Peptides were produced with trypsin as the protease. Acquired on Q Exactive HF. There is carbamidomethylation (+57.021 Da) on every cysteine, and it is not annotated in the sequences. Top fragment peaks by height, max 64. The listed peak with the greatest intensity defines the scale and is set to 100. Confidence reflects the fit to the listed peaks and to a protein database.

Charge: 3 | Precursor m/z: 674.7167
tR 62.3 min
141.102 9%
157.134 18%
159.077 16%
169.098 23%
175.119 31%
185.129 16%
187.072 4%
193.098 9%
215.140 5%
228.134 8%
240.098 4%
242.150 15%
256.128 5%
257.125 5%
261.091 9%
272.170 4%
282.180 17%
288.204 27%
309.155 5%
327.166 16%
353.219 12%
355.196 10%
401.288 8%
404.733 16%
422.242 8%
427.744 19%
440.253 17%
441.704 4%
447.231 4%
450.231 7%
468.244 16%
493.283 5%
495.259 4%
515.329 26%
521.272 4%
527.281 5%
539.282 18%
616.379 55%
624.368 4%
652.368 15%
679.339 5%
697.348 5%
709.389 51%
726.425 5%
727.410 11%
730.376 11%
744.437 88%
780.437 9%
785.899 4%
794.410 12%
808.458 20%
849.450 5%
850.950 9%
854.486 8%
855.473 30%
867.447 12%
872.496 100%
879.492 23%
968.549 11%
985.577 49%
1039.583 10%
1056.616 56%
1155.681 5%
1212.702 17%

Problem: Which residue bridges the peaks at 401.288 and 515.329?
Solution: The gap is 114.041, which matches asparagine (N), residue mass 114.043.

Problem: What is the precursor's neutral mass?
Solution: It comes to 2021.128 Da, via (m/z − 1.00728) × 3.

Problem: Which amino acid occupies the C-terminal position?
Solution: Arginine (R).

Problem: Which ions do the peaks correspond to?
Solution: 175.119 y1+; 288.204 y2+; 401.288 y3+; 515.329 y4+; 616.379 y5+; 744.437 y6+; 872.496 y7+; 985.577 y8+; 1056.616 y9+; 1155.681 y10+; 1212.702 y11+; 159.077 b2+; 256.128 b3+; 327.166 b4+; 440.253 b5+; 697.348 b8+; 867.447 b10+; 726.425 y6-H2O+; 727.410 y6-NH3+; 854.486 y7-H2O+; 855.473 y7-NH3+; 427.744 y7-H2O++; 968.549 y8-NH3+; 1039.583 y9-NH3+; 309.155 b4-H2O+; 422.242 b5-H2O+; 493.283 b6-H2O+; 679.339 b8-H2O+; 849.450 b10-H2O+; 228.134 a3+; 141.102 internal-AP-CO; 157.134 internal-AI-CO; 169.098 internal-AP; 185.129 internal-AI; 187.072 internal-AD; 242.150 internal-LQ; 257.125 internal-QQ; 282.180 internal-PAI; 353.219 internal-APAI; 468.244 internal-PAIAD; 539.282 internal-PAIADA

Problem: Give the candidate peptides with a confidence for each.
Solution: SAPAIADALGVALQQTNILR (confidence 0.99)

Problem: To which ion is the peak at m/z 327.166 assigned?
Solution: Ion b4+ is the peak at m/z 327.166: the first 4 residues (SAPA), charge 1+.

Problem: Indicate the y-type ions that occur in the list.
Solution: y1, y2, y3, y4, y5, y6, y7, y8, y9, y10 and y11.